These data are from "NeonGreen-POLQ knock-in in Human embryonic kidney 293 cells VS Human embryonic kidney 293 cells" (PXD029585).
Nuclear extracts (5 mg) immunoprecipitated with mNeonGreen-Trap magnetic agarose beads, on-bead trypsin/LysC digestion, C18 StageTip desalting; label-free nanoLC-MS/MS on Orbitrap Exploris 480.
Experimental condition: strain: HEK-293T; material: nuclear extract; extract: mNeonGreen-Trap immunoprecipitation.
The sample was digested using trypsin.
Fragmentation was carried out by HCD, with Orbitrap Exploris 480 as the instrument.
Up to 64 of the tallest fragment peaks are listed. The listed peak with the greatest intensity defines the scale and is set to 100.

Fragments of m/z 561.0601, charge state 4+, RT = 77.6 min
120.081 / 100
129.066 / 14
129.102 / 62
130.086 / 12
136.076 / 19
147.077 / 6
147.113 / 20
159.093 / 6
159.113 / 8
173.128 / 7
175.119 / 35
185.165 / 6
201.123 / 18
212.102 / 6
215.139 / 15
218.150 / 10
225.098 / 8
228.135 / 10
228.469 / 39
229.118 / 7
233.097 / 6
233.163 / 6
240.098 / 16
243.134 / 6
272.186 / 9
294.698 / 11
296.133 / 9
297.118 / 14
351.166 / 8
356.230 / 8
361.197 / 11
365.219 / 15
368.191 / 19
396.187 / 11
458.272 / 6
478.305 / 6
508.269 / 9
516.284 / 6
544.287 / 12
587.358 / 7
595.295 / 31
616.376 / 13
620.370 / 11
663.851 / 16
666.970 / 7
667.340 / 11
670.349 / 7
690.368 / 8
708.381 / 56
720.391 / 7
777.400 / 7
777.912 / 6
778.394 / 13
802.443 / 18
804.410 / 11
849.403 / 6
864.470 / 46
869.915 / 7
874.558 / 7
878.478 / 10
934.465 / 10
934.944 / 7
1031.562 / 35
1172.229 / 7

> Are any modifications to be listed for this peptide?
The answer is no.

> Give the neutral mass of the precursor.
With 1.00728 as the proton mass, (m/z − 1.00728) × 4 = 2240.211 Da.

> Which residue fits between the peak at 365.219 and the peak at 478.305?
The distance between the peaks is 113.086, which fits the residue mass of leucine or isoleucine (L/I), 113.084.

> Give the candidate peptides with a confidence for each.
IKGGLFADIASHPWQAAIFAK (prob. 99%)

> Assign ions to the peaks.
immonium F (120.081); y1-H2O (129.102); y1-NH3 (130.086); y1 (147.113); immonium W (159.093); y2-NH3 (201.123); y2 (218.150); internal GGL (228.135); internal ASH (296.133); b4 (356.230); y3 (365.219); b9^2 (458.272); y4 (478.305); y9^2 (516.284); b6 (616.376); y6 (620.370); y12^2 (663.851); y19^3 (667.340); y13^2 (720.391); y14^2 (777.912); b8 (802.443); y15-H2O^2 (804.410); y9 (1031.562)

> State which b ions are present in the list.
b4, b6, b8 and b9.

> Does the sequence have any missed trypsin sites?
1 in total, after K2.

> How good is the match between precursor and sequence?
Taking 561.0599 as the calculated m/z, the error equals +0.3 ppm.

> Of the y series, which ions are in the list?
y1, y2, y3, y4, y6, y9, y12, y13, y14 and y19.